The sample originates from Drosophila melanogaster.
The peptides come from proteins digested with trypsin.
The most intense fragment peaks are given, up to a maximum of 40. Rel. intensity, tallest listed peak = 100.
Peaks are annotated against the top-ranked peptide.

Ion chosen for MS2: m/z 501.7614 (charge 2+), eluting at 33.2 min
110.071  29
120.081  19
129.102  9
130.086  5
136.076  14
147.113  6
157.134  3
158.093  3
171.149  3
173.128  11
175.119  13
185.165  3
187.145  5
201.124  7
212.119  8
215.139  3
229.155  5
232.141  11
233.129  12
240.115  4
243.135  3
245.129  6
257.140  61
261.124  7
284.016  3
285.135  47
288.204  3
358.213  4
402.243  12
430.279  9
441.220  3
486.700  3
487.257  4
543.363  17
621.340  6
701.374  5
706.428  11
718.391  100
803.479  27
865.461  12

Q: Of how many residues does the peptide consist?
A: The peptide is 8 residues long.

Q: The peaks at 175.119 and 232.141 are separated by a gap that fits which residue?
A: A gap of 57.022 fits glycine (G), residue mass 57.021.

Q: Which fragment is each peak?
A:
y1 +R: 175.12
y2 +G: 232.14
y5 +FLE: 621.34
y6 +P: 718.39
y7 +F: 865.46
b2 +HF: 285.14
y1-17: 158.09
a2: 257.14
internal LE-28: 215.14
internal LE: 243.14
internal FP: 245.13
internal PFL: 358.21
internal PFLE: 487.26
imm. H: 110.07
imm. F: 120.08

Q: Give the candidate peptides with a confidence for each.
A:
* HFPFLEGR (0.99)